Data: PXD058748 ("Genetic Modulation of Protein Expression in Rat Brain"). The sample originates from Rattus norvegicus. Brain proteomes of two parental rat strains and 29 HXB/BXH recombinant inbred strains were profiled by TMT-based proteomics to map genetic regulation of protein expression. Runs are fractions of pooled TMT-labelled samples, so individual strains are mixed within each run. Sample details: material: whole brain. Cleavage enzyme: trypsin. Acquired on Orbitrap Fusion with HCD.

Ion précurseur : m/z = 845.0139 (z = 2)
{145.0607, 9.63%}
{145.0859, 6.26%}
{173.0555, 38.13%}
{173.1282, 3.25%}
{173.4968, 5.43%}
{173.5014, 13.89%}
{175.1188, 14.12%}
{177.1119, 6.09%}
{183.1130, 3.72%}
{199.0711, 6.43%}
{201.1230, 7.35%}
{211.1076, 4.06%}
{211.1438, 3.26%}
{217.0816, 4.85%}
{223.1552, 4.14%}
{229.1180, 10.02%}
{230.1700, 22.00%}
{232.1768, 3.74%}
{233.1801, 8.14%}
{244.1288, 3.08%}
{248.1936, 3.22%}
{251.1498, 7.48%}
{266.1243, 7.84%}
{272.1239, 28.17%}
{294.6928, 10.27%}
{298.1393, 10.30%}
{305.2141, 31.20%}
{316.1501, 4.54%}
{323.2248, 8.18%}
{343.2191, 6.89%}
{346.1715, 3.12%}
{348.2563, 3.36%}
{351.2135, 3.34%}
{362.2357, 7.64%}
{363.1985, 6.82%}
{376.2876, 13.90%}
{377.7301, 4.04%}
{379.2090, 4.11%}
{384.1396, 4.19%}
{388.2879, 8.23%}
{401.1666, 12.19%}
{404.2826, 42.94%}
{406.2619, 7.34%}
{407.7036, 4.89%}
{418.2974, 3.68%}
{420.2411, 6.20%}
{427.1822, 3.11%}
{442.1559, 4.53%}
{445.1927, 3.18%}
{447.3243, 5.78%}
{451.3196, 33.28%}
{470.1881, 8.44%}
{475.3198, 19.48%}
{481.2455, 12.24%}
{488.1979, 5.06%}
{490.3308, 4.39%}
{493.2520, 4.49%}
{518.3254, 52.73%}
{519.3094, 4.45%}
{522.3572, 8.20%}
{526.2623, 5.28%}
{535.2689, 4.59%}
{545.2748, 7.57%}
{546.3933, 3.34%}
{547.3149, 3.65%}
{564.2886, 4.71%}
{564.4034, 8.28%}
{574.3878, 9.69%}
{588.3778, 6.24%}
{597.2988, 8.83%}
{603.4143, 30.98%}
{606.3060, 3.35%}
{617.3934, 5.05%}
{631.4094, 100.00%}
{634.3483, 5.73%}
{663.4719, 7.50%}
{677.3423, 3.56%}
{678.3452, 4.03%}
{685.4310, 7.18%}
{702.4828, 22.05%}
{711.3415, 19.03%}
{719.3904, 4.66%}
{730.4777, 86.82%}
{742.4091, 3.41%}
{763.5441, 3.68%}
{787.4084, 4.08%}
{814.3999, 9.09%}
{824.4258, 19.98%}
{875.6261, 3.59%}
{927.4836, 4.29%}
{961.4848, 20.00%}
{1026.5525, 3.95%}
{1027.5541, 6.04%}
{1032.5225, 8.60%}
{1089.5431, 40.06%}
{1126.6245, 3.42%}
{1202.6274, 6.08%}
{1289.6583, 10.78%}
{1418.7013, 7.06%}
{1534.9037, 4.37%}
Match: [TMTpro]-DDAAHLVVLK[TMTpro] - highly likely, 90%
Molecular formula: C64[13C]14H131N15[15N]4O21
Precursor error: +0.9 ppm
Intensity explained: 11%
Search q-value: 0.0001
Measured neutral mass: 1688.013 Da
Peak annotations: 451.32 y1; 305.21 cleaved tag; 814.40 b5; 564.40 y2; 663.47 y3; 420.24 b1; 407.70 b5²⁺; 535.27 b2; 927.48 b6; 1026.55 b7; 875.63 y5; 677.34 b4; 606.31 b3; 546.39 y2-H2O